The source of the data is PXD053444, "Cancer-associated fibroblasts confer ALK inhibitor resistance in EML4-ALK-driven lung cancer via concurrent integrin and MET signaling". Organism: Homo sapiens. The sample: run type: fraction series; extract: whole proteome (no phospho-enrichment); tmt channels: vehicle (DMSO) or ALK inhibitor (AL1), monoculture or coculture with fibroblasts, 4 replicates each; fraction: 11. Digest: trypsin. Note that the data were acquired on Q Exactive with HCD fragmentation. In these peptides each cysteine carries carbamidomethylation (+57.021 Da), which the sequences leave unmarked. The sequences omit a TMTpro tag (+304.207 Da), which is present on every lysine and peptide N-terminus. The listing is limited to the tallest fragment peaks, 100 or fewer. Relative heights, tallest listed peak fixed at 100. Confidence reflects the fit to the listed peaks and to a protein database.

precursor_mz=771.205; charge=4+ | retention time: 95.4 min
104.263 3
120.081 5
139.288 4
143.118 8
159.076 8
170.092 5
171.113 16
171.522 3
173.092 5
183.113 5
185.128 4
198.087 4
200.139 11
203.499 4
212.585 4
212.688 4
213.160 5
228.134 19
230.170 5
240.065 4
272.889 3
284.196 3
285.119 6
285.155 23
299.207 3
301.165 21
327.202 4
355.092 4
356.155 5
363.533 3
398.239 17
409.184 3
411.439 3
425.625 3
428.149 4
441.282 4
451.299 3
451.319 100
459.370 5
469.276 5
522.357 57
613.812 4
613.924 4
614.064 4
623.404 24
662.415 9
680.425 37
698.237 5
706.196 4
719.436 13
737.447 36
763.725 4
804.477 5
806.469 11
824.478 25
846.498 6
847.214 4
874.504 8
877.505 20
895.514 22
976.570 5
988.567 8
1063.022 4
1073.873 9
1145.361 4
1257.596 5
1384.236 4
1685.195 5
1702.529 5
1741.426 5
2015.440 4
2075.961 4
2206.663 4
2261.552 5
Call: TGLVEFARNLTALGLNLVASGGTAK
Confidence in the match: very likely, 90%
Other candidates: none
Modified residues: only the fixed ones
Calculated monoisotopic mass: 3080.7843 Da
Intensity explained: 70%
Bonds covered: 9 of 24
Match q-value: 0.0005
Source protein: Bifunctional purine biosynthesis protein ATIC (ATIC, P31939)
Taxon: Homo sapiens
Measured neutral mass: 3080.791 Da
Order taken from the database: T1-E5, F6-G14, L15-V18
Labelled peaks:
m/z 451.319: y1
m/z 522.357: y2
m/z 623.404: y3
m/z 680.425: y4
m/z 737.447: y5
m/z 824.478: y6
m/z 895.514: y7
m/z 804.477: b5
m/z 874.504: b14^2+
m/z 662.415: y4-18
m/z 719.436: y5-18
m/z 806.469: y6-18
m/z 877.505: y7-18
m/z 976.570: y8-18
m/z 143.118: internal GL-28
m/z 159.076: internal AS
m/z 171.113: internal GL
m/z 173.092: internal TA
m/z 185.128: internal AL
m/z 200.139: internal NL-28
m/z 213.160: internal LV
m/z 228.134: internal NL
m/z 284.196: internal LGL
m/z 285.155: internal GLN
m/z 327.202: internal NLV
m/z 398.239: internal LGLN
m/z 120.081: immonium F